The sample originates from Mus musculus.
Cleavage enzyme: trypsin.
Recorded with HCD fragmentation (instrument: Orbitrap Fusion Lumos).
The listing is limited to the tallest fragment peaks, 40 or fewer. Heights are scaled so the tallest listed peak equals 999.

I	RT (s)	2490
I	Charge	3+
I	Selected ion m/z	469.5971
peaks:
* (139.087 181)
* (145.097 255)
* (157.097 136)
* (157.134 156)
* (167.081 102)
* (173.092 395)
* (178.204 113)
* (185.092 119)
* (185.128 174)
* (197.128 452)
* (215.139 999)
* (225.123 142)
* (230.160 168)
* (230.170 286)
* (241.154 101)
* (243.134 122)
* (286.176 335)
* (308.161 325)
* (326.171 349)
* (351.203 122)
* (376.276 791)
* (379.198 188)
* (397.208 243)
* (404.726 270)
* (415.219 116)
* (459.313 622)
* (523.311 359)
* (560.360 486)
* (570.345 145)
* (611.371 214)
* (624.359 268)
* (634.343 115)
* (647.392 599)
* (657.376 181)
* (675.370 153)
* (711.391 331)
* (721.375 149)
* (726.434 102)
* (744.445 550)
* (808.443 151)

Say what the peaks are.
y1 376.276, y2 523.311, y3 624.359, y4 711.391, y5 808.443, y5 2+ 404.726, b2 243.134, b4 415.219, y2-CH4SO 459.313, y3-CH4SO 560.360, y4-CH4SO 647.392, y5-CH4SO 744.445, b2-H2O 225.123, b3-H2O 326.171, b4-H2O 397.208, a2 215.139, internal ITA 286.176, cleaved tag 230.170

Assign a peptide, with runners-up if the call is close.
1. EITALAPSTM[Oxidation]K[TMT6plex] - 0.99

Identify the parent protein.
Actin, cytoplasmic 2 (Actg1, P63260), residues 316 to 326; the same sequence is also encoded elsewhere (other genes: 5).

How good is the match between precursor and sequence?
A theoretical m/z of 469.5969 puts the error at +0.4 ppm.

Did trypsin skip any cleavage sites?
Zero.